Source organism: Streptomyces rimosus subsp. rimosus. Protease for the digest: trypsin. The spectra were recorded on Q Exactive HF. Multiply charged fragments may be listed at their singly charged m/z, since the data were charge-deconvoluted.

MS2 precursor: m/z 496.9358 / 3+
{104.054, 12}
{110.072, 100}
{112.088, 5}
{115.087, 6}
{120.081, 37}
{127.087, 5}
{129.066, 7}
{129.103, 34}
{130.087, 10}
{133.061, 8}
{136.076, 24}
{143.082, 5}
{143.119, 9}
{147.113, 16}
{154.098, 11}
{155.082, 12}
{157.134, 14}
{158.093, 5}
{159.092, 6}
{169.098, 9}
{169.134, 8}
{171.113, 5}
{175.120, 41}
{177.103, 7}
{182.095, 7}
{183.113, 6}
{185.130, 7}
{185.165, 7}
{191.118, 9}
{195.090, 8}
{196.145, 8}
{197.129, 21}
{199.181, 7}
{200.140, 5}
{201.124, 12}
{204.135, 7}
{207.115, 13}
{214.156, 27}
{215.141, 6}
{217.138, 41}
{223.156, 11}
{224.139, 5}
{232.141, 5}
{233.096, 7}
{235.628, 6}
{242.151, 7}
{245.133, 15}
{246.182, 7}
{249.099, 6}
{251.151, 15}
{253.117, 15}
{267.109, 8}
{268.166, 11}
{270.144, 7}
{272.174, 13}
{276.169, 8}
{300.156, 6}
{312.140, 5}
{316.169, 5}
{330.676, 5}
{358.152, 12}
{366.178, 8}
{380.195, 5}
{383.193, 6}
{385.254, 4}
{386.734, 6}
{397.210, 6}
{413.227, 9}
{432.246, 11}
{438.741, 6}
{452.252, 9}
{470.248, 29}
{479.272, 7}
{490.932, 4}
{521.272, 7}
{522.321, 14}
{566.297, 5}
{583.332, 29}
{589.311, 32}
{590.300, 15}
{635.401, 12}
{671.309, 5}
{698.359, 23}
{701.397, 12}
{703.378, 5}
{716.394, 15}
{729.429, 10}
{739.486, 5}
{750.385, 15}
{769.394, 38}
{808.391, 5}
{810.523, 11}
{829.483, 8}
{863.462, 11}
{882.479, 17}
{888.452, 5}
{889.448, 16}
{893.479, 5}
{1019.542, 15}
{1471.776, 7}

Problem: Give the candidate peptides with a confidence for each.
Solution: QLVEHLADLGHTR
P(correct): 99%

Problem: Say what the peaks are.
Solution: 110.07 -> immonium H, 112.09 -> immonium R-17, 158.09 -> y1-17, 175.12 -> y1, 207.12 -> y3(2+), 214.16 -> a2, 224.14 -> b2-18, 235.63 -> y4(2+), 242.15 -> b2, 276.17 -> y2, 300.16 -> int(LAD), 366.18 -> int(VEH), 380.20 -> int(EHL), 413.23 -> y3, 452.25 -> b4-18, 470.25 -> y4, 490.93 -> precursor-18(3+), 566.30 -> y5-17, 583.33 -> y5, 589.31 -> b5-18, 590.30 -> b5-17, 698.36 -> y6, 703.38 -> b6-17, 769.39 -> y7, 882.48 -> y8, 888.45 -> b8-18, 889.45 -> b8-17, 1019.54 -> b9